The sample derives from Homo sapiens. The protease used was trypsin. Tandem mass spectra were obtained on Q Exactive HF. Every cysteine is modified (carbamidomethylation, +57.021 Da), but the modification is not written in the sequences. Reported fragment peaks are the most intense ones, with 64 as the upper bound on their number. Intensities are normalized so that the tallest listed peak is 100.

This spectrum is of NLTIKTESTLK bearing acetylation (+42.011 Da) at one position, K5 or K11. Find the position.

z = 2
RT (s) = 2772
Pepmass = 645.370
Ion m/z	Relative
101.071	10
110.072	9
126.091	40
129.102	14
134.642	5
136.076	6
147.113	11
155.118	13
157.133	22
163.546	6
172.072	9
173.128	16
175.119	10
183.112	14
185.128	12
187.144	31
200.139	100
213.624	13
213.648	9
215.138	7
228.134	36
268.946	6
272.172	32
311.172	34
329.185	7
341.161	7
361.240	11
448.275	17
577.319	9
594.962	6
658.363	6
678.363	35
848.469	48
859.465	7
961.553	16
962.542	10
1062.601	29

So it is K5: NLTIK[+42.0106]TESTLK. Take y3 at 361.240, y4 at 448.275 and y6 at 678.363: this evidence fits K5 and not K11.

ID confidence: very high, 99%
Identified fragments: 200.139 -> a2 | 848.469 -> y7 | 126.091 -> K(ac)-17 immonium | 228.134 -> b2 | 678.363 -> y6 | 311.172 -> b3-18 | 187.144 -> internal-LT-28 | 1062.601 -> y9 | 448.275 -> y4 | 961.553 -> y8 | 129.102 -> y1-18 | 361.240 -> y3 | 147.113 -> y1 | 577.319 -> y5 | 215.138 -> internal-LT | 329.185 -> b3